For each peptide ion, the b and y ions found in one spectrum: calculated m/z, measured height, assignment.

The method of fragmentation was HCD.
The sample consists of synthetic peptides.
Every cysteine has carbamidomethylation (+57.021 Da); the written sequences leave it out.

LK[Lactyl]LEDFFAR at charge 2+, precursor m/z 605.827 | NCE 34
m/z 175.119 intensidad 10 (y1)
m/z 246.156 intensidad 2 (y2)
m/z 314.207 intensidad 31 (b2)
m/z 393.224 intensidad 3 (y3)
m/z 427.292 intensidad 3 (b3)
m/z 540.293 intensidad 26 (y4)
m/z 549.285 intensidad 2 (y8++)
m/z 655.320 intensidad 17 (y5)
m/z 784.362 intensidad 40 (y6)
m/z 897.446 intensidad 100 (y7)
m/z 1097.563 intensidad 14 (y8)

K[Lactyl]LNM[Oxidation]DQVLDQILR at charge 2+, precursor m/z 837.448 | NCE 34
m/z 175.119 intensidad 64 (y1)
m/z 288.203 intensidad 33 (y2)
m/z 314.207 intensidad 11 (b2)
m/z 428.250 intensidad 6 (b3)
m/z 644.373 intensidad 68 (y5)
m/z 757.457 intensidad 100 (y6)

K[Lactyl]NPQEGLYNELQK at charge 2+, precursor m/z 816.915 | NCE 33
m/z 147.113 intensidad 32 (y1)
m/z 275.171 intensidad 20 (y2)
m/z 315.166 intensidad 87 (b2)
m/z 388.255 intensidad 15 (y3)
m/z 412.219 intensidad 7 (b3)
m/z 517.298 intensidad 8 (y4)
m/z 540.278 intensidad 4 (b4)
m/z 631.341 intensidad 24 (y5)
m/z 659.836 intensidad 51 (y11++)
m/z 669.320 intensidad 5 (b5)
m/z 726.342 intensidad 3 (b6)
m/z 794.404 intensidad 41 (y6)
m/z 907.488 intensidad 11 (y7)
m/z 964.510 intensidad 62 (y8)
m/z 1093.552 intensidad 56 (y9)
m/z 1221.611 intensidad 11 (y10)
m/z 1318.664 intensidad 100 (y11)
m/z 1432.707 intensidad 4 (y12)

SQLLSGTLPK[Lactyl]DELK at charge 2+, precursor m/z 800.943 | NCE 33
m/z 147.113 intensidad 45 (y1)
m/z 216.098 intensidad 54 (b2)
m/z 260.197 intensidad 8 (y2)
m/z 329.182 intensidad 31 (b3)
m/z 504.266 intensidad 7 (y4)
m/z 800.451 intensidad 63 (b8)
m/z 801.435 intensidad 100 (y6)
m/z 914.519 intensidad 10 (y7)
m/z 1072.589 intensidad 7 (y9)
m/z 1159.620 intensidad 36 (y10)

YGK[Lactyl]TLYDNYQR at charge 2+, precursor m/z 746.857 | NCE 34
m/z 175.119 intensidad 18 (y1)
m/z 221.092 intensidad 8 (b2)
m/z 303.178 intensidad 9 (y2)
m/z 421.208 intensidad 48 (b3)
m/z 466.241 intensidad 5 (y3)
m/z 522.256 intensidad 5 (b4)
m/z 580.284 intensidad 38 (y4)
m/z 635.340 intensidad 3 (b5)
m/z 636.815 intensidad 3 (y9++)
m/z 695.311 intensidad 33 (y5)
m/z 858.374 intensidad 72 (y6)
m/z 971.458 intensidad 71 (y7)
m/z 1072.506 intensidad 100 (y8)
m/z 1272.622 intensidad 6 (y9)
m/z 1329.643 intensidad 16 (y10)

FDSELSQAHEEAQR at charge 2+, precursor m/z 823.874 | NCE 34
m/z 175.119 intensidad 30 (y1)
m/z 263.103 intensidad 40 (b2)
m/z 303.178 intensidad 7 (y2)
m/z 350.135 intensidad 23 (b3)
m/z 374.215 intensidad 22 (y3)
m/z 420.702 intensidad 4 (y7++)
m/z 479.177 intensidad 19 (b4)
m/z 484.731 intensidad 2 (y8++)
m/z 503.257 intensidad 28 (y4)
m/z 528.247 intensidad 19 (y9++)
m/z 584.789 intensidad 10 (y10++)
m/z 592.261 intensidad 3 (b5)
m/z 632.300 intensidad 36 (y5)
m/z 649.310 intensidad 4 (y11++)
m/z 679.293 intensidad 3 (b6)
m/z 692.826 intensidad 17 (y12++)
m/z 750.340 intensidad 3 (y13++)
m/z 769.359 intensidad 68 (y6)
m/z 807.352 intensidad 13 (b7)
m/z 840.396 intensidad 68 (y7)
m/z 968.454 intensidad 35 (y8)
m/z 1015.448 intensidad 4 (b9)
m/z 1055.486 intensidad 100 (y9)
m/z 1144.491 intensidad 5 (b10)
m/z 1168.571 intensidad 38 (y10)
m/z 1273.533 intensidad 3 (b11)
m/z 1297.613 intensidad 7 (y11)
m/z 1384.645 intensidad 10 (y12)
m/z 1499.672 intensidad 3 (y13)

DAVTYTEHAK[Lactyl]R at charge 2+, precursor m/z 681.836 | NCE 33
m/z 175.119 intensidad 16 (y1)
m/z 187.071 intensidad 52 (b2)
m/z 286.140 intensidad 26 (b3)
m/z 356.690 intensidad 2 (y5++)
m/z 375.235 intensidad 7 (y2)
m/z 387.187 intensidad 20 (b4)
m/z 407.214 intensidad 11 (y6++)
m/z 446.272 intensidad 17 (y3)
m/z 488.746 intensidad 18 (y7++)
m/z 539.270 intensidad 35 (y8++)
m/z 550.251 intensidad 2 (b5)
m/z 583.331 intensidad 38 (y4)
m/z 588.804 intensidad 12 (y9++)
m/z 624.323 intensidad 3 (y10++)
m/z 712.374 intensidad 29 (y5)
m/z 813.421 intensidad 79 (y6)
m/z 917.400 intensidad 2 (b8)
m/z 976.485 intensidad 70 (y7)
m/z 1077.532 intensidad 100 (y8)
m/z 1176.601 intensidad 9 (y9)
m/z 1188.553 intensidad 2 (b10)

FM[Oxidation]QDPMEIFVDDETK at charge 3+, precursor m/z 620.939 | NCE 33
m/z 147.113 intensidad 11 (y1)
m/z 248.160 intensidad 21 (y2)
m/z 295.111 intensidad 13 (b2)
m/z 377.203 intensidad 8 (y3)
m/z 423.170 intensidad 6 (b3)
m/z 427.201 intensidad 2 (y7++)
m/z 492.230 intensidad 22 (y4)
m/z 538.197 intensidad 46 (b4)
m/z 607.257 intensidad 70 (y5)
m/z 635.249 intensidad 43 (b5)
m/z 706.325 intensidad 87 (y6)
m/z 766.290 intensidad 30 (b6)
m/z 853.394 intensidad 100 (y7)
m/z 895.332 intensidad 56 (b7)
m/z 966.478 intensidad 2 (y8)

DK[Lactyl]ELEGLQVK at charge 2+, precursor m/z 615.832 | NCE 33
m/z 147.113 intensidad 17 (y1)
m/z 246.181 intensidad 17 (y2)
m/z 316.150 intensidad 78 (b2)
m/z 374.240 intensidad 21 (y3)
m/z 445.193 intensidad 67 (b3)
m/z 487.324 intensidad 8 (y4)
m/z 544.345 intensidad 55 (y5)
m/z 558.277 intensidad 6 (b4)
m/z 558.319 intensidad 2 (y9++)
m/z 673.388 intensidad 56 (y6)
m/z 687.320 intensidad 2 (b5)
m/z 744.341 intensidad 2 (b6)
m/z 786.472 intensidad 72 (y7)
m/z 857.425 intensidad 2 (b7)
m/z 915.515 intensidad 100 (y8)

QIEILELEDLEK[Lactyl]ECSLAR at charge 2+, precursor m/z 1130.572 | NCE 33
m/z 175.119 intensidad 94 (y1)
m/z 242.150 intensidad 100 (b2)
m/z 371.193 intensidad 93 (b3)
m/z 484.277 intensidad 65 (b4)
m/z 597.361 intensidad 40 (b5)
m/z 726.403 intensidad 13 (b6)
m/z 839.487 intensidad 5 (b7)